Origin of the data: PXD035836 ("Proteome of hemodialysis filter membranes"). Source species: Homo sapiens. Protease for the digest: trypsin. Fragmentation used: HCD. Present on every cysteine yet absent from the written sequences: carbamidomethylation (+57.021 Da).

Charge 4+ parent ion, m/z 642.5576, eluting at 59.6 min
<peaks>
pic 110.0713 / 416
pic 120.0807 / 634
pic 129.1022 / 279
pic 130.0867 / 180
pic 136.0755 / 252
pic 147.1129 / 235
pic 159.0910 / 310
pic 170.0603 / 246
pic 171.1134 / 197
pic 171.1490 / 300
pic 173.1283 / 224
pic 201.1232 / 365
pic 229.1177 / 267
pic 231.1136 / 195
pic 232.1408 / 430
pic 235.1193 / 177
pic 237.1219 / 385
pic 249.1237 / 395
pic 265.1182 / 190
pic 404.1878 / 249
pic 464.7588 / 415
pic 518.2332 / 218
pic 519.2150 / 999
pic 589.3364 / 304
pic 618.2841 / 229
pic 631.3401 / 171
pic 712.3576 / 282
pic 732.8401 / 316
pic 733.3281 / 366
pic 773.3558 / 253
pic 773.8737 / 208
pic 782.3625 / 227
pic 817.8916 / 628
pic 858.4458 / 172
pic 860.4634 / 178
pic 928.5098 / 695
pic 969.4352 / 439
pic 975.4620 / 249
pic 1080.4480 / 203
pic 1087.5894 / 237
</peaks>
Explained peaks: 232.1408 -> y2 | 404.1878 -> y4 | 519.2150 -> y5 | 618.2841 -> y6 | 732.8401 -> b13²⁺ | 817.8916 -> b15²⁺ | 975.4620 -> b18²⁺ | 171.1134 -> VA internal | 173.1283 -> VT-CO internal | 201.1232 -> VT internal | 110.0713 -> imm(H) | 120.0807 -> imm(F) | 136.0755 -> imm(Y)
ID: LRGEQMASYFGHSVAVTDVN[Deamidated]GDGR (probable, 85%)
Chemical formula: C108H167N33O38S | Calculated mass: 2566.1870 Da | Precursor mass error: +5.5 ppm | Backbone bonds with an ion: 6 of 23 | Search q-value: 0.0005 | Source protein: Integrin alpha-IIb (ITGA2B, P08514) | Protein positions: 311-334 | Species: Homo sapiens | Observed mass: 2566.201 Da | Order taken from the database: L1-S13, V14-A15, V16-D18, G21-D22, G23-R24